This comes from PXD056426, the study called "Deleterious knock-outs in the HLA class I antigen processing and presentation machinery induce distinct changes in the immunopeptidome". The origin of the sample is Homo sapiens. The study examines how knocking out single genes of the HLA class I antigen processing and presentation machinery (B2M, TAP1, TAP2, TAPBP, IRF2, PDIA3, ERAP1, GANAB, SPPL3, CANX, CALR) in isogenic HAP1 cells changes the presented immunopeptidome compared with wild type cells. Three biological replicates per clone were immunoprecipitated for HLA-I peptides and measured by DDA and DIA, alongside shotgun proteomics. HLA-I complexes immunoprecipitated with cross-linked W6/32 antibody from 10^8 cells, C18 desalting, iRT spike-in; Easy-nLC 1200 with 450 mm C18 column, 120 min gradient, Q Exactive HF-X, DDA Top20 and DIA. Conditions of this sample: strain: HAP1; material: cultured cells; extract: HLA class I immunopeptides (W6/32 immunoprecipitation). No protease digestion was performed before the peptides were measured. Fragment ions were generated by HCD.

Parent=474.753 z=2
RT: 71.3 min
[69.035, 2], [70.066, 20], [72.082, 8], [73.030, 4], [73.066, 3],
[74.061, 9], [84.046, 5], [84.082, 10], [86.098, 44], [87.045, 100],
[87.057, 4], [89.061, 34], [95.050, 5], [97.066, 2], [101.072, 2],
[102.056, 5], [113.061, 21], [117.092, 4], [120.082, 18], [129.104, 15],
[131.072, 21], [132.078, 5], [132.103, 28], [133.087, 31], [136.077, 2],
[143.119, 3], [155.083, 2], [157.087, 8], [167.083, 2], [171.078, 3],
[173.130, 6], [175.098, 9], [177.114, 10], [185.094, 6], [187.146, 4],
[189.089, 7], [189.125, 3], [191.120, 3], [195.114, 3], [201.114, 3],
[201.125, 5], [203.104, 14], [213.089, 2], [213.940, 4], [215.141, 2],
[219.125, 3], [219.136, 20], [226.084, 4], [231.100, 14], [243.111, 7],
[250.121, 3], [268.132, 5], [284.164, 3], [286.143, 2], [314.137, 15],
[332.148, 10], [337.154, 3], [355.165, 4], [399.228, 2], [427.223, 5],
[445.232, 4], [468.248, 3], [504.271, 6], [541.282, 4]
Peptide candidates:
- TETIPSTSL: 0.65
- TETIGDLSI: 0.30
Interpreted peaks, taking the likeliest candidate:
[69.035, 2] n/a, [70.066, 20] P immonium, [72.082, 8] n/a, [73.030, 4] n/a, [73.066, 3] n/a,
[74.061, 9] a(1)+, [84.046, 5] E-H2O immonium, [84.082, 10] n/a, [86.098, 44] L/I immonium, [87.045, 100] n/a,
[87.057, 4] n/a, [89.061, 34] n/a, [95.050, 5] n/a, [97.066, 2] n/a, [101.072, 2] n/a,
[102.056, 5] E immonium, [113.061, 21] n/a, [117.092, 4] n/a, [120.082, 18] n/a, [129.104, 15] n/a,
[131.072, 21] n/a, [132.078, 5] n/a, [132.103, 28] y(1)+, [133.087, 31] n/a, [136.077, 2] n/a,
[143.119, 3] n/a, [155.083, 2] n/a, [157.087, 8] n/a, [167.083, 2] n/a, [171.078, 3] n/a,
[173.130, 6] n/a, [175.098, 9] n/a, [177.114, 10] n/a, [185.094, 6] n/a, [187.146, 4] n/a,
[189.089, 7] n/a, [189.125, 3] n/a, [191.120, 3] n/a, [195.114, 3] n/a, [201.114, 3] n/a,
[201.125, 5] y(2)-H2O+, [203.104, 14] a(2)+, [213.089, 2] b(2)-H2O+, [213.940, 4] n/a, [215.141, 2] n/a,
[219.125, 3] n/a, [219.136, 20] y(2)+, [226.084, 4] n/a, [231.100, 14] b(2)+, [243.111, 7] n/a,
[250.121, 3] n/a, [268.132, 5] PST-H2O internal, [284.164, 3] n/a, [286.143, 2] PST internal, [314.137, 15] b(3)-H2O+,
[332.148, 10] b(3)+, [337.154, 3] n/a, [355.165, 4] n/a, [399.228, 2] TIPS internal, [427.223, 5] b(4)-H2O+,
[445.232, 4] b(4)+, [468.248, 3] n/a, [504.271, 6] y(5)+, [541.282, 4] n/a